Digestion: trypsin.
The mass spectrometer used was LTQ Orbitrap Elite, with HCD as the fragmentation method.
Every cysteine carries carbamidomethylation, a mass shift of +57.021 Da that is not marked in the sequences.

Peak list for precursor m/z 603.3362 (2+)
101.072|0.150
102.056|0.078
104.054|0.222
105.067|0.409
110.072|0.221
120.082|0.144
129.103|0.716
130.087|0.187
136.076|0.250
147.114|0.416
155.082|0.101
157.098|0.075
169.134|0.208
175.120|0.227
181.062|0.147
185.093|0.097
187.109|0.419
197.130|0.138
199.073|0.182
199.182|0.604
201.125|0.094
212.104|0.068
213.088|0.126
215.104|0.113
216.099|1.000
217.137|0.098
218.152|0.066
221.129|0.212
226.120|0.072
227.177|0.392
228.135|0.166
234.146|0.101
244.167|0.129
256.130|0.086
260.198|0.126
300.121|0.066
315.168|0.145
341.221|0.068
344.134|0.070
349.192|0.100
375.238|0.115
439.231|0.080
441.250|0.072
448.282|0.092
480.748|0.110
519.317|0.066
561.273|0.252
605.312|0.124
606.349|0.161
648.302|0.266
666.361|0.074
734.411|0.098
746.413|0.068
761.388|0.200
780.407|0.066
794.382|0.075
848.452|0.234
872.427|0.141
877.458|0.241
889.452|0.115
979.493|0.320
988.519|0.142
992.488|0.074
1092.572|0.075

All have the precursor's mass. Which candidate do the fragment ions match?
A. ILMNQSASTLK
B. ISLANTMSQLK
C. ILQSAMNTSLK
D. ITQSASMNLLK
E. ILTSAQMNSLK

Option A.

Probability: 99%
Annotation: 101.072 = immonium Q, 104.054 = immonium M, 129.103 = y1-H2O, 130.087 = y1-NH3, 147.114 = y1, 199.182 = a2, 227.177 = b2, 260.198 = y2, 448.282 = y4, 519.317 = y5, 606.349 = y6, 734.411 = y7, 848.452 = y8, 979.493 = y9, 1092.572 = y10
Looks chimeric with: SQVQISPDMAK [z=2] - 216.099 = b2, 218.152 = y2, 315.168 = b3, 349.192 = y3, 561.273 = y5, 648.302 = y6, 761.388 = y7, 889.452 = y8, 988.519 = y9